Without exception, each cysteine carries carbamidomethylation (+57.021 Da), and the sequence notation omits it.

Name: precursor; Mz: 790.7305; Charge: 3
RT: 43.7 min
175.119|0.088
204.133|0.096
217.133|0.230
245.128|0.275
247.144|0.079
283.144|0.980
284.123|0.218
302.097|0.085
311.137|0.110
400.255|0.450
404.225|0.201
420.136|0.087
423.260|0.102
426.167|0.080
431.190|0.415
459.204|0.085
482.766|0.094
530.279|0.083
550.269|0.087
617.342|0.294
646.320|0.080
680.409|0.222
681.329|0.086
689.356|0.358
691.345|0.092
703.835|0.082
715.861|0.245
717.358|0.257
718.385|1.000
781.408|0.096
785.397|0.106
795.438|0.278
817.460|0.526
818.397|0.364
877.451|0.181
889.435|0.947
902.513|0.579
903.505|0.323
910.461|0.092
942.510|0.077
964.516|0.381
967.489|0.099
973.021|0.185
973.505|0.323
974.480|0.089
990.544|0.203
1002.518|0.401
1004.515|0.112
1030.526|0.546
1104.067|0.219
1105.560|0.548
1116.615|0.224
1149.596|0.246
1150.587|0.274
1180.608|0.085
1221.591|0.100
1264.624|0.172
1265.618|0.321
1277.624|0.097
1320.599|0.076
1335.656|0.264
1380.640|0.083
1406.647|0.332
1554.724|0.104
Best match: YFDVRPVLDN[+0.9840]GEFVTGHYIK (0.99)
Modified residues: deamidation on N10 | Formula: C111H160N26O32 | Calculated mass: 2369.1692 Da | Matched intensity: 49% | Bond coverage: 14 of 19 | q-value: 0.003 | From protein: Phosphatidylinositol-specific phospholipase C X domain-containing protein (NEZAVI_LOCUS3202, A0A9P0E9C6) | Protein positions: 87-106 | Protein's organism: Nezara viridula | Measured neutral mass: 2369.170 Da | Order not shown by the fragments: V4-R5, P6-V7, G16-H17, Y18-K20
Peak annotations: int(FV) at 247.144; a2 at 283.144; int(N[+0.9840]GE) at 302.097; b2 at 311.137; y3 at 423.260; b3 at 426.167; y8(2+) at 482.766; y5 at 617.342; b5 at 681.329; b12(2+) at 703.835; y6 at 718.385; y7 at 817.460; b14-17(2+) at 818.397; b7 at 877.451; y8 at 964.516; y17(2+) at 973.021; b8-17 at 973.505; b17(2+) at 974.480; b8 at 990.544; y18(2+) at 1030.526; y19(2+) at 1104.067; b9 at 1105.560; y10 at 1150.587; y11 at 1265.618; b11 at 1277.624; y12 at 1380.640; b12 at 1406.647

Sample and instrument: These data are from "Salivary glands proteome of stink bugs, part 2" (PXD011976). The sample was sourced from Nezara viridula. The sample: material: salivary glands; sex and stage: mature female; extract: soluble protein extract, trypsin digest. Digested with trypsin. The mass spectrometer was Q Exactive Plus.